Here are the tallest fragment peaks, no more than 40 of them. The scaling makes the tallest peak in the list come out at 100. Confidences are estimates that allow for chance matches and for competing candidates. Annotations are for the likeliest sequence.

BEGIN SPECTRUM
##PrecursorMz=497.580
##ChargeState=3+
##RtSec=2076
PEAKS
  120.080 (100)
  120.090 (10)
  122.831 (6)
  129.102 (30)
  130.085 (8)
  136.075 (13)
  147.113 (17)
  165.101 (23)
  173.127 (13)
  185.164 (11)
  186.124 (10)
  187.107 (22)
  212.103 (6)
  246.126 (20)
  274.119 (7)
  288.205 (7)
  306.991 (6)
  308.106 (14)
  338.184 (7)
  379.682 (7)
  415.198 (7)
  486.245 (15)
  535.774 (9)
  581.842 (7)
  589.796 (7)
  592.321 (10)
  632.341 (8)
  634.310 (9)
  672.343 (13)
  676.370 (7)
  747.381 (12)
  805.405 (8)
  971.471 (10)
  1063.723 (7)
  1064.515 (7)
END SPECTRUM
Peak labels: {"147.113": "y1 +K", "634.310": "y5", "747.381": "y6 +L", "971.471": "y8 +SH", "486.245": "y8(2+)", "535.774": "y9(2+) +V", "592.321": "y10(2+) +I", "672.343": "y11(2+) +C[+57.0215]", "308.106": "b2 +FC[+57.0215]", "129.102": "y1-H2O", "130.085": "y1-NH3", "187.107": "int(VS)", "246.126": "int(C[+57.0215]I-CO)", "274.119": "int(C[+57.0215]I)", "338.184": "int(SHL)", "120.080": "F immonium"}
Proposed peptides:
1. FC[+57.0215]IVSHLEEQTK (0.99)
Bond coverage: 7 of 11; Source protein: Laminin subunit beta-1 (lam-1, O44565); Position in protein: 66-77; Taxon: Caenorhabditis elegans; Measured neutral mass: 1489.718 Da; Order taken from the database: S5-H6, E8-T11

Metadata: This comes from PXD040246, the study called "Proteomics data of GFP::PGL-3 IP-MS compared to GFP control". Sample species: Caenorhabditis elegans. Recorded for this sample: material: embryos; treatment: heat stress (26 °C); extract: GFP-Trap immunoprecipitation. Cleavage enzyme: trypsin. These are HCD spectra acquired on Orbitrap Exploris 480.